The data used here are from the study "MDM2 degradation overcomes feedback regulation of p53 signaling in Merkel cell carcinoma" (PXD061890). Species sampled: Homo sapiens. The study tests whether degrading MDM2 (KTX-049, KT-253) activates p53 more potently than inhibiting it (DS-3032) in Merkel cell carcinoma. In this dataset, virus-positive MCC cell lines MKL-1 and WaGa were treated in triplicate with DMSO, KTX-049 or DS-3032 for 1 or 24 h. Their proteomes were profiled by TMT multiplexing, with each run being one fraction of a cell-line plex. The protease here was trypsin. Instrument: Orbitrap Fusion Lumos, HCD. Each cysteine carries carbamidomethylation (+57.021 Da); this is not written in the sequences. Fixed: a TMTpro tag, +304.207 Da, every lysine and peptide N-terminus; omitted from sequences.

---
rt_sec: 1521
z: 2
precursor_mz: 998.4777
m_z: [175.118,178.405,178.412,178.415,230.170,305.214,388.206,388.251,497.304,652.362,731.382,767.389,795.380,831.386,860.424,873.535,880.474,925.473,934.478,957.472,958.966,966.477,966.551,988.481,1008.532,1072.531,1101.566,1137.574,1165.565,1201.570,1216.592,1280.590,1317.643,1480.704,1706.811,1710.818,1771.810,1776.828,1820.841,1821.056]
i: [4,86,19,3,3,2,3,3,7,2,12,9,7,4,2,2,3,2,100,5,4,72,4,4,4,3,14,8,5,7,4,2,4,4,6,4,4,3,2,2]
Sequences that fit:
- M(ox)YTDIQEPM(ox)FSAAR (fairly confident, 90%)
Elemental formula: C80[13C]7H135N19[15N]2O28S2; Theoretical neutral mass: 1994.9402 Da; Precursor mass error: +0.3 ppm; Organism: Homo sapiens; Order not shown by the fragments: M1-T3, I5-Q6, P8-A13
Ions assigned: precursor-CH4SO²⁺ 966.477 | y(10)-CH4SO 1101.566 | y(7)-CH4SO 731.382 | b(4)-CH4SO 767.389 | b(7)-CH4SO 1137.574 | y(7) 795.380 | b(7) 1201.570 | y(10) 1165.565 | y(11)-CH4SO 1216.592 | y(13)-CH4SO 1480.704 | y(1) 175.118 | b(6)-CH4SO 1008.532 | y(9)-CH4SO 988.481 | y(12)-CH4SO 1317.643 | b(4) 831.386 | b(5)-CH4SO 880.474 | b(6) 1072.531 | b(3)-CH4SO 652.362 | y(11) 1280.590 | y(8)-CH4SO 860.424 | tag ion 305.214